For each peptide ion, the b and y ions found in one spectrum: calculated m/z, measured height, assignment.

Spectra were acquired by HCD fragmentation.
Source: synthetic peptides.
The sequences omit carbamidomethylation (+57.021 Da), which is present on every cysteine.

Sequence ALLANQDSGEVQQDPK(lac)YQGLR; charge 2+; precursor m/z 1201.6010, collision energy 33
175.119 [12] y1
185.128 [19] b2
288.203 [3] y2
298.213 [17] b3
345.224 [15] y3
473.283 [10] y4
483.293 [5] b5
611.351 [4] b6
636.346 [10] y5
933.515 [100] y7
1048.542 [19] y8
1176.601 [15] y9
1304.659 [23] y10
1403.728 [17] y11
1589.792 [12] y13
1676.824 [8] y14
1791.851 [7] y15

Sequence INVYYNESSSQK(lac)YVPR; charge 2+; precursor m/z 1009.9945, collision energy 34
175.119 [14] y1
228.134 [100] b2
272.172 [67] y2
327.203 [49] b3
371.240 [24] y3
490.266 [7] b4
534.303 [11] y4
734.420 [13] y5
767.372 [6] b6
862.478 [7] y6
949.510 [19] y7
1036.542 [28] y8
1123.574 [49] y9
1252.617 [24] y10
1366.660 [54] y11
1529.723 [42] y12
1692.786 [22] y13

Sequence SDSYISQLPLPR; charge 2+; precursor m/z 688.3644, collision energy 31
175.119 [93] y1
203.066 [44] b2
272.172 [43] y2
290.098 [56] b3
385.256 [22] y3
453.162 [19] b4
482.309 [51] y4
543.819 [4] y9 2+
566.246 [17] b5
595.393 [29] y5
723.451 [10] y6
810.483 [100] y7
894.420 [10] b8
923.567 [41] y8
1086.631 [3] y9
1104.557 [3] b10
1173.663 [11] y10
1201.610 [1] b11

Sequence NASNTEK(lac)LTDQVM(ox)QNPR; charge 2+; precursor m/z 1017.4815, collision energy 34
175.119 [26] y1
186.087 [53] b2
272.172 [90] y2
273.119 [13] b3
386.215 [35] y3
488.210 [13] b5
514.273 [32] y4
617.253 [11] b6
661.309 [46] y5
760.377 [20] y6
817.369 [6] b7
888.436 [36] y7
1003.463 [49] y8
1104.510 [100] y9
1217.594 [64] y10
1417.710 [37] y11
1546.753 [10] y12
1647.801 [6] y13

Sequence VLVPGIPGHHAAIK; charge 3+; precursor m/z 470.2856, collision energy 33
147.113 [19] y1
213.160 [100] b2
260.197 [7] y2
270.169 [2] y5 2+
312.228 [3] b3
331.234 [5] y3
338.698 [5] y6 2+
367.209 [5] y7 2+
402.271 [7] y4
415.735 [48] y8 2+
472.277 [3] y9 2+
500.788 [4] y10 2+
539.330 [13] y5
549.314 [24] y11 2+
598.849 [1] y12 2+
676.389 [8] y6
733.410 [9] y7
830.463 [98] y8
943.547 [2] y9
1000.569 [9] y10
1097.621 [2] y11

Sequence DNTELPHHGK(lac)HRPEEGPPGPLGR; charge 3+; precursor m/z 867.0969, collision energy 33
175.119 [7] y1
230.077 [10] b2
331.125 [10] b3
442.277 [2] y4
460.167 [14] b4
573.251 [3] b5
631.336 [4] y12 2+
693.404 [4] y7
699.865 [5] y13 2+
747.863 [3] b12 2+
750.426 [10] y8
799.924 [2] y14 2+
807.363 [6] b7
828.434 [35] y15 2+
879.468 [5] y9
896.964 [43] y16 2+
944.422 [2] b8
953.943 [2] b16 2+
965.493 [10] y17 2+
1014.020 [100] y18 2+
1070.562 [12] y19 2+
1079.507 [2] b19 2+
1105.564 [14] y11
1135.083 [9] y20 2+

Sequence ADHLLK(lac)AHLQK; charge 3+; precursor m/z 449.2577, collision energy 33
147.113 [61] y1
187.071 [8] b2
263.161 [12] y4 2+
275.171 [19] y2
298.679 [4] y5 2+
324.130 [100] b3
388.255 [36] y3
398.737 [21] y6 2+
437.214 [54] b4
455.279 [33] y7 2+
479.759 [41] b8 2+
511.821 [10] y8 2+
525.314 [33] y4
536.301 [4] b9 2+
550.298 [28] b5
580.351 [11] y9 2+
596.352 [41] y5
600.330 [4] b10 2+
750.414 [21] b6
796.468 [44] y6
821.452 [27] b7
909.552 [25] y7
958.510 [7] b8
1022.636 [8] y8

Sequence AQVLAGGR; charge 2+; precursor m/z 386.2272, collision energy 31
175.119 [15] y1
180.603 [1] y4 2+
200.103 [86] b2
232.140 [1] y2
237.145 [4] y5 2+
286.679 [1] y6 2+
289.162 [18] y3
299.171 [24] b3
350.709 [1] y7 2+
360.199 [46] y4
412.255 [3] b4
473.283 [75] y5
483.293 [1] b5
540.314 [1] b6
572.352 [100] y6
597.336 [1] b7
700.410 [1] y7

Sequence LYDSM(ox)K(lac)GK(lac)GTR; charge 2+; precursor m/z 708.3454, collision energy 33
175.119 [21] y1
276.167 [8] y2
277.155 [27] b2
333.188 [51] y3
392.182 [16] b3
395.725 [3] y6 2+
469.242 [7] y7 2+
479.214 [4] b4
512.758 [10] y8 2+
533.304 [18] y4
570.272 [3] y9 2+
590.326 [100] y5
651.803 [5] y10 2+
790.442 [72] y6
937.477 [18] y7
1024.509 [44] y8
1139.536 [92] y9
1140.524 [44] b9
1302.599 [13] y10